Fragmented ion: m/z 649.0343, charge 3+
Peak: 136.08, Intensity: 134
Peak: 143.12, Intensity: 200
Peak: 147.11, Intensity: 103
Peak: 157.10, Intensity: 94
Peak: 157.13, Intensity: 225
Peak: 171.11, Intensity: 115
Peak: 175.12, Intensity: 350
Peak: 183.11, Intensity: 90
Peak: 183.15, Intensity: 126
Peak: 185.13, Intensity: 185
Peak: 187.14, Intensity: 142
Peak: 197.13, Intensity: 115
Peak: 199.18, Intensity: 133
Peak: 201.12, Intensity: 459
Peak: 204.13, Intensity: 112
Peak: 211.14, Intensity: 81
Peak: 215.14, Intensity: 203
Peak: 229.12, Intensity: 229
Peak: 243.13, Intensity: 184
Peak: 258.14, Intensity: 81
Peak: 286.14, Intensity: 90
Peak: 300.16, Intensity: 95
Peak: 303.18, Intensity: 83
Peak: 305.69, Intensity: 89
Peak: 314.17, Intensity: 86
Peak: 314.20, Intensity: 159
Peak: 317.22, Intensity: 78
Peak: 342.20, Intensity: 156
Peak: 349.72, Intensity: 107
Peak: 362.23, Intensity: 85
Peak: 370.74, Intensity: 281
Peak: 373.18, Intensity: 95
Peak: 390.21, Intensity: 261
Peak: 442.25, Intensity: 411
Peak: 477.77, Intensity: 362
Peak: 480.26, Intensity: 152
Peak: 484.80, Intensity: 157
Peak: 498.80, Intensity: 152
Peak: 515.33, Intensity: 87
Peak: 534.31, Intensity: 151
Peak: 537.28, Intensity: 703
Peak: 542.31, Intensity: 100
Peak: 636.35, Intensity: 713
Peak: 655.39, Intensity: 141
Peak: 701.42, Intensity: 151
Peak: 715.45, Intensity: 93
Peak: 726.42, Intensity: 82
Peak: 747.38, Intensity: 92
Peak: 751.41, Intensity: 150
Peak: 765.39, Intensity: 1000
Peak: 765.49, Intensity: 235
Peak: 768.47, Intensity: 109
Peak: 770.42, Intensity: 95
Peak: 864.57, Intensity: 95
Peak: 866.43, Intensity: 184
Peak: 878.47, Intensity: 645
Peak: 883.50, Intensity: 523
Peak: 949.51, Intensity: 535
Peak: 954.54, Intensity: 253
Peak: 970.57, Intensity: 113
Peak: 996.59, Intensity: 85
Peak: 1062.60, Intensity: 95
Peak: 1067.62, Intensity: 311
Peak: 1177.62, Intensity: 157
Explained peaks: IA-CO internal 157.13; y(1)+ 175.12; IA internal 185.13; LD-CO internal 201.12; IE-CO internal 215.14; LD internal 229.12; IE internal 243.13; KE internal 258.14; DIA internal 300.16; y(2)+ 303.18; AIE internal 314.17; LLD internal 342.20; y(3)-NH3+ 373.18; y(3)+ 390.21; b(7)++ 442.25; b(8)++ 498.80; b(9)++ 534.31; y(4)+ 537.28; b(4)+ 542.31; y(5)+ 636.35; b(5)+ 655.39; y(6)-H2O+ 747.38; y(6)+ 765.39; b(6)+ 768.47; y(7)+ 878.47; b(7)+ 883.50; y(8)+ 949.51; b(8)+ 996.59; y(9)+ 1062.60; b(9)+ 1067.62; y(10)+ 1177.62
Peptide: RKEQLLDIAIEVFSQR
Confidence: almost certain
Mods: none
Molecular formula: C86H145N25O26
Explained intensity: 65%
Bonds covered: 12 of 15
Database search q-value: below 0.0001
Protein match: HTH-type luminescence regulator LitR (litR, B6ELF1)
Residues: 17-32
Precursor neutral mass: 1944.081 Da

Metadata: In terms of species, the sample is from Aliivibrio salmonicida LFI1238. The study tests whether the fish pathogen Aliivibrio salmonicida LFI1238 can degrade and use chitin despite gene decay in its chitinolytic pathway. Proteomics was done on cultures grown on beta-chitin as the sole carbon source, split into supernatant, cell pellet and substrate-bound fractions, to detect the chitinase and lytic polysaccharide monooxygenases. The digest was prepared with trypsin. The instrument in this experiment was Q Exactive; ions were fragmented by HCD.